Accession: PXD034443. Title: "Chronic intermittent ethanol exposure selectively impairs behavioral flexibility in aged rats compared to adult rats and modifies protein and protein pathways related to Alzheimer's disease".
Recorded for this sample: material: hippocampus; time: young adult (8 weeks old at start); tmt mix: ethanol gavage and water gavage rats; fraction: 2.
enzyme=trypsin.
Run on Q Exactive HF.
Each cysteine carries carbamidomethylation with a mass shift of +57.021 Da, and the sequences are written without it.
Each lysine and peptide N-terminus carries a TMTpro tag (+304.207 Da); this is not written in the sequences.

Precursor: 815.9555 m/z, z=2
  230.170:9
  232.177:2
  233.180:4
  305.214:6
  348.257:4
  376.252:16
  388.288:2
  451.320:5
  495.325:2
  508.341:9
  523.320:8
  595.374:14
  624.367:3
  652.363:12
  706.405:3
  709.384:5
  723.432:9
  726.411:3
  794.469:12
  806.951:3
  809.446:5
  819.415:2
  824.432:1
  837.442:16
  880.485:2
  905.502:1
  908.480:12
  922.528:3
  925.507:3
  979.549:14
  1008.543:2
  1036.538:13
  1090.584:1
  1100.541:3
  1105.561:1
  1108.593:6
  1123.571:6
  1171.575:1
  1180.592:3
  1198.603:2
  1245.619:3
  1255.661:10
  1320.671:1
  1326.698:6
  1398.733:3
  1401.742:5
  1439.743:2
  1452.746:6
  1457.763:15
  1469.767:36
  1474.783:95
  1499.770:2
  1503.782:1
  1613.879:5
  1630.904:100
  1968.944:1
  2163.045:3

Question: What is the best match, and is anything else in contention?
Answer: AFEGQAQSGK
ID confidence: 99%

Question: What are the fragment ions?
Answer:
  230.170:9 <none>
  232.177:2 <none>
  233.180:4 <none>
  305.214:6 <tag ion>
  348.257:4 <a1>
  376.252:16 <b1>
  388.288:2 <none>
  451.320:5 <y1>
  495.325:2 <a2>
  508.341:9 <y2>
  523.320:8 <b2>
  595.374:14 <y3>
  624.367:3 <a3>
  652.363:12 <b3>
  706.405:3 <y4-NH3>
  709.384:5 <b4>
  723.432:9 <y4>
  726.411:3 <none>
  794.469:12 <y5>
  806.951:3 <parent-H2O²⁺>
  809.446:5 <a5>
  819.415:2 <none>
  824.432:1 <none>
  837.442:16 <b5>
  880.485:2 <a6>
  905.502:1 <y6-NH3>
  908.480:12 <b6>
  922.528:3 <y6>
  925.507:3 <none>
  979.549:14 <y7>
  1008.543:2 <a7>
  1036.538:13 <b7>
  1090.584:1 <y8-H2O>
  1100.541:3 <none>
  1105.561:1 <b8-H2O>
  1108.593:6 <y8>
  1123.571:6 <b8>
  1171.575:1 <none>
  1180.592:3 <b9>
  1198.603:2 <none>
  1245.619:3 <none>
  1255.661:10 <y9>
  1320.671:1 <none>
  1326.698:6 <none>
  1398.733:3 <none>
  1401.742:5 <none>
  1439.743:2 <none>
  1452.746:6 <none>
  1457.763:15 <none>
  1469.767:36 <none>
  1474.783:95 <none>
  1499.770:2 <none>
  1503.782:1 <none>
  1613.879:5 <none>
  1630.904:100 <parent>
  1968.944:1 <none>
  2163.045:3 <none>

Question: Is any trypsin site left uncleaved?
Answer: No missed cleavages.